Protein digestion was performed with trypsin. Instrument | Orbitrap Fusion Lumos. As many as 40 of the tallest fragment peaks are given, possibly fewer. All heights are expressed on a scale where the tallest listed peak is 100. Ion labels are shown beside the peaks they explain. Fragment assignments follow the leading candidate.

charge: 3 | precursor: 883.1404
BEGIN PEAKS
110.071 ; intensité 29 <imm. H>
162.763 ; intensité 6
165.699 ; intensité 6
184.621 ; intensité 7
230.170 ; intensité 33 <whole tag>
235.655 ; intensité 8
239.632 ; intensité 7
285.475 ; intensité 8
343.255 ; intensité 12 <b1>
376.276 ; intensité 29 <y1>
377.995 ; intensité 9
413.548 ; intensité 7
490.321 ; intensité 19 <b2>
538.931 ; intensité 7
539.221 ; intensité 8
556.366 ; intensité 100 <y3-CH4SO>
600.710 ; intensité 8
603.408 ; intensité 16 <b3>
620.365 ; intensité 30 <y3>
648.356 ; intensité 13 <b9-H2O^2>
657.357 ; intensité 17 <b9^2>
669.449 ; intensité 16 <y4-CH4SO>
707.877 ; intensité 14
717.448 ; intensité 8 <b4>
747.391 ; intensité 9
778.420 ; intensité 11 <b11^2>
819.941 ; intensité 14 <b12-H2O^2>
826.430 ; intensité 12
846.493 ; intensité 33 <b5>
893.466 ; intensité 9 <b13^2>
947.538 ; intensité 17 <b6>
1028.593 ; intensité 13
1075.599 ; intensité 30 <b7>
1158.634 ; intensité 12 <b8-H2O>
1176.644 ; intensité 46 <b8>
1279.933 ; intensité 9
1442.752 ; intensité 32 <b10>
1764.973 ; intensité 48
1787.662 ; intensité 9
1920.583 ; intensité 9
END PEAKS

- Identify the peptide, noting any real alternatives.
  [TMT6plex]-LFLNETQTHEITEEIPM[Oxidation]K[TMT6plex], very strong

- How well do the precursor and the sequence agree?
  A theoretical m/z of 883.1400 puts the error at +0.5 ppm.

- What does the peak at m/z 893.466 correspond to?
  The ion b13^2 accounts for m/z 893.466: the first 13 residues (LFLNETQTHEITE), charge 2+.

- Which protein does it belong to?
  Isoleucine--tRNA ligase, cytoplasmic (IARS1, A0A8C0M0E3), residues 1227 to 1244.